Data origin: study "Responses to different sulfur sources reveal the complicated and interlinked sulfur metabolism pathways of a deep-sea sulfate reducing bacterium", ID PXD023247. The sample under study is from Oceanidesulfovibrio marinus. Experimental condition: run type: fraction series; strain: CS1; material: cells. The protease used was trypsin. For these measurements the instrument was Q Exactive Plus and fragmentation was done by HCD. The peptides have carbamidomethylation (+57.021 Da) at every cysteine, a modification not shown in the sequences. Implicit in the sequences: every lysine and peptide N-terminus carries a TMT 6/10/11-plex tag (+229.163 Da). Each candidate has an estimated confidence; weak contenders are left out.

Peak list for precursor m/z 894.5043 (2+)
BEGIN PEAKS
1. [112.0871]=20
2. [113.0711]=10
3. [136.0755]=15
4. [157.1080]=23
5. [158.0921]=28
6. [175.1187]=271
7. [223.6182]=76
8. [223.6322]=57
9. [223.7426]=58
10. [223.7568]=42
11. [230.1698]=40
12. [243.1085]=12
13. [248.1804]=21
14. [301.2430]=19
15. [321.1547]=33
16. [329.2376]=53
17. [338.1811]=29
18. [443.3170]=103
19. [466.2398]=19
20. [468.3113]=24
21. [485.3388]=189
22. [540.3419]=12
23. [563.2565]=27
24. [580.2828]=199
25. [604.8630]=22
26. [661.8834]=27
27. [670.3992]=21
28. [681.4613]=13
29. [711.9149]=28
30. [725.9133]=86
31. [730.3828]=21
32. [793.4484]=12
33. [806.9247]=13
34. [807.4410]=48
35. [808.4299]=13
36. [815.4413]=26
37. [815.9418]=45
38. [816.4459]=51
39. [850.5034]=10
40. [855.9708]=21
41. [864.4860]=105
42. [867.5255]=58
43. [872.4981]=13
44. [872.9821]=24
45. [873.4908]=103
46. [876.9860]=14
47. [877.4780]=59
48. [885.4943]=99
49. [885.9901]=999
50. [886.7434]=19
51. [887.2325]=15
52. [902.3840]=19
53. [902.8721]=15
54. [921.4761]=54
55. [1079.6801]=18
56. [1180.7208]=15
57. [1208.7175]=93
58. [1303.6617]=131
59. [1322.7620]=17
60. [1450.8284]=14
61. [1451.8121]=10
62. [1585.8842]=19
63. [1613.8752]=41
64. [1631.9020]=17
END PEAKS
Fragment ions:
885.9901 → parent-NH3++
175.1187 → y1
580.2828 → y4
485.3388 → b2
1303.6617 → y11
885.4943 → parent-H2O++
1208.7175 → b9
725.9133 → b11++
867.5255 → b6
921.4761 → y7
329.2376 → b1
807.4410 → b12++
1613.8752 → b12
230.1698 → whole tag
321.1547 → y2-NH3
338.1811 → y2
158.0921 → y1-NH3
661.8834 → b10++
563.2565 → y4-NH3
468.3113 → b2-NH3
157.1080 → y1-H2O
604.8630 → b9++
730.3828 → y12++
112.0871 → imm(R-NH3)
466.2398 → y3
1585.8842 → a12
301.2430 → a1
1079.6801 → b8
1322.7620 → b10
136.0755 → imm(Y)
1180.7208 → a9
1450.8284 → b11
681.4613 → b4
243.1085 → internal-NQ
540.3419 → b8++
850.5034 → b6-NH3
Top hit: VRPVGELVENQYR (99%)
Mods: only the fixed ones
Formula: C76[13C]4H131N22[15N]O23
Precursor mass error: +2.7 ppm
Matched intensity: 73%
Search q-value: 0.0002
Protein: DNA-directed RNA polymerase subunit beta (rpoB, A0ABX6NLD5)
Measured neutral mass: 1786.994 Da